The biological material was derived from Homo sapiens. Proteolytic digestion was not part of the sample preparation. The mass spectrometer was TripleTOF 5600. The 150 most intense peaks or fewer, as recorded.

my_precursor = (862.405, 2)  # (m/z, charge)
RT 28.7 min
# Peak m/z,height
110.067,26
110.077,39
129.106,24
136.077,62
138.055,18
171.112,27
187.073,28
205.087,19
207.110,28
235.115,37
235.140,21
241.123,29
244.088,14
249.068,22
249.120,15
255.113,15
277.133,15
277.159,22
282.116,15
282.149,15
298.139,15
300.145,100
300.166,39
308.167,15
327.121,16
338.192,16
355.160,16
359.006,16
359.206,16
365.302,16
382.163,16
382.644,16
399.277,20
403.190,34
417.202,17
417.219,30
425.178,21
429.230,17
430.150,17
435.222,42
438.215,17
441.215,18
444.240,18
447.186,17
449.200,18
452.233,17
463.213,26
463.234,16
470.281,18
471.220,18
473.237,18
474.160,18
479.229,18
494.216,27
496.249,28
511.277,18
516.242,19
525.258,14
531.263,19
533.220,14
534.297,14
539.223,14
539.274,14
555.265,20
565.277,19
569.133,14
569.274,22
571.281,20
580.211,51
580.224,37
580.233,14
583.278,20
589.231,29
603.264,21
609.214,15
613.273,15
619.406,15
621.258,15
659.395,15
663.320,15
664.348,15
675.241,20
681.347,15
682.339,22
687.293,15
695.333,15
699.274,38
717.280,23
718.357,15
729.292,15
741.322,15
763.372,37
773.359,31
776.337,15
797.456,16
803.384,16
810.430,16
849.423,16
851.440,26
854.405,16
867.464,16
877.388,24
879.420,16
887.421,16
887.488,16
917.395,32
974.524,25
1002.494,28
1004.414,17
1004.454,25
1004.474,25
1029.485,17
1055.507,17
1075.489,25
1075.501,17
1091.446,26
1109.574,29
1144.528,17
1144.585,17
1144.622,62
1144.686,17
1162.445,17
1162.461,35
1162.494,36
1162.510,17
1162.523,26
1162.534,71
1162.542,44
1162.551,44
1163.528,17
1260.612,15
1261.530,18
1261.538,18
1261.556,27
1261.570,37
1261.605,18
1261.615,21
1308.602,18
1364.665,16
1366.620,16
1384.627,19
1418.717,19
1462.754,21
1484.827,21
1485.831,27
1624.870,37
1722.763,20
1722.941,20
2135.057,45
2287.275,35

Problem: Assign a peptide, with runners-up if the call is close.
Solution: ADLYVSASSLHPSFDD - strong

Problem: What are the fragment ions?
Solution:
| m/z | ion |
|---|---|
| 136.08 | Imm-Y |
| 187.07 | b2 |
| 249.07 | y2 |
| 435.22 | a4 |
| 463.21 | b4 |
| 580.22 | y5 |
| 699.27 | y6-H2O |
| 717.28 | y6 |
| 917.40 | y8 |
| 1004.41 | y9 |
| 1075.49 | y10 |
| 1144.59 | b11 |
| 1162.49 | y11 |
| 1261.57 | y12 |

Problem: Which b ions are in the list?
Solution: b2, b4 and b11.

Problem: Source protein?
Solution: UPF0669 protein C6orf120 (C6orf120, Q7Z4R8), residues 76 to 91.

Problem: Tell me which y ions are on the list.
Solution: y2, y5, y6, y8, y9, y10, y11 and y12.